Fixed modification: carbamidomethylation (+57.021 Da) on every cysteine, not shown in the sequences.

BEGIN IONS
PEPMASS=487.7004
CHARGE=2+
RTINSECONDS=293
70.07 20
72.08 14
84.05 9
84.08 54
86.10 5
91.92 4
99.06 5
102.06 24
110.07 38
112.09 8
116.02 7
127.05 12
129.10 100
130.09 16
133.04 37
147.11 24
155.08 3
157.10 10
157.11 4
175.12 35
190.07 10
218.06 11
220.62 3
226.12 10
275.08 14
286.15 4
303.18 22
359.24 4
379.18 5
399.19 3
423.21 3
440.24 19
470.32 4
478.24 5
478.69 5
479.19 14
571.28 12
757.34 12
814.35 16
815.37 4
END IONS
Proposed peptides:
1. CGGEMHQR | almost certain
Modified residues: only the fixed ones
Elemental formula: C36H59N15O13S2
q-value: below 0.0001
From protein: Prominin-1 (Prom1, O54990)
Protein positions: 140-147
Stretches of unproven order: C1-G2
Explained peaks:
175.12 y1 +R
303.18 y2 +Q
440.24 y3 +H
571.28 y4 +M
757.34 y6 +GE
379.18 y6²⁺
218.06 b2 +CG
275.08 b3 +G
157.11 y1-H2O
286.15 y2-NH3
133.04 a1
190.07 a2
478.69 precursor-H2O²⁺
479.19 precursor-NH3²⁺
84.05 Imm-E-H2O
102.06 Imm-E
110.07 Imm-H
112.09 Imm-R-NH3

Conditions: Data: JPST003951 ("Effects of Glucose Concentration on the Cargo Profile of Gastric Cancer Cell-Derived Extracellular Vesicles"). Biological source: Mus musculus. Sample details: strain: GAN-KP gastric cancer cells; material: extracellular vesicles from conditioned medium. The sample was digested using trypsin. The experiment used Q Exactive as its mass spectrometer.